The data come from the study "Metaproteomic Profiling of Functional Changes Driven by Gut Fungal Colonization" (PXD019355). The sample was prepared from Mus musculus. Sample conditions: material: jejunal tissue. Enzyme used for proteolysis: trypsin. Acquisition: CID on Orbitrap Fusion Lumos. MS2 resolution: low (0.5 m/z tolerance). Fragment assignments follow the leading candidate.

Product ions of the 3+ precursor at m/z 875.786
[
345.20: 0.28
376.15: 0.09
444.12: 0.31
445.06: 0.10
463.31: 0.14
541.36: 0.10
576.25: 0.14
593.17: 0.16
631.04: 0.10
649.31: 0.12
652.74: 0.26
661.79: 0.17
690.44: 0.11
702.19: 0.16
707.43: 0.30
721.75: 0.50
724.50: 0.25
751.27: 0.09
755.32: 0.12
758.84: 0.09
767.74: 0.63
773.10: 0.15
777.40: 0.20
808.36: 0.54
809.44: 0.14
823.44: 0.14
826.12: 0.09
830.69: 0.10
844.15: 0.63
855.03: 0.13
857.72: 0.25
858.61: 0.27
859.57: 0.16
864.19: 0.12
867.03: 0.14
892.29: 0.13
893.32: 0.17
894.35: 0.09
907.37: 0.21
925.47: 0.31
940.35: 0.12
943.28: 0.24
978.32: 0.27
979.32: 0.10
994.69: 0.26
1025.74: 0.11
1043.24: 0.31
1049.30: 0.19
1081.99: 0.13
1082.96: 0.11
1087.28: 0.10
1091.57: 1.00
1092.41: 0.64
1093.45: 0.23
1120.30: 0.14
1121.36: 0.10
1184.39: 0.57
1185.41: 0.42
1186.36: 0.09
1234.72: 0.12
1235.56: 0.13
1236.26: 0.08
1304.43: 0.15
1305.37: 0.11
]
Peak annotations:
345.20,b1
376.15,y1
444.12,b2
445.06,b2 iso1
463.31,y2
541.36,b3
576.25,y3
631.04,y14 3+
661.79,y9 2+
690.44,y4
721.75,b11 2+
767.74,y11 2+
777.40,y5
940.35,y6
994.69,y15 2+
1025.74,b16 2+
1043.24,y16 2+
1081.99,b17 2+
1087.28,y7
1091.57,y17 2+
1184.39,y8
1185.41,y8 iso1
1304.43,b10
1305.37,b10 iso1
Sequence: [TMT6plex]-DVPPPPMEPDHPFYSNISK[TMT6plex]
Assignment confidence: 99%
Other possibilities: nothing close
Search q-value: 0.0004 | Protein's organism: Mus musculus | Stretches of unproven order: P6-E8, P9-D10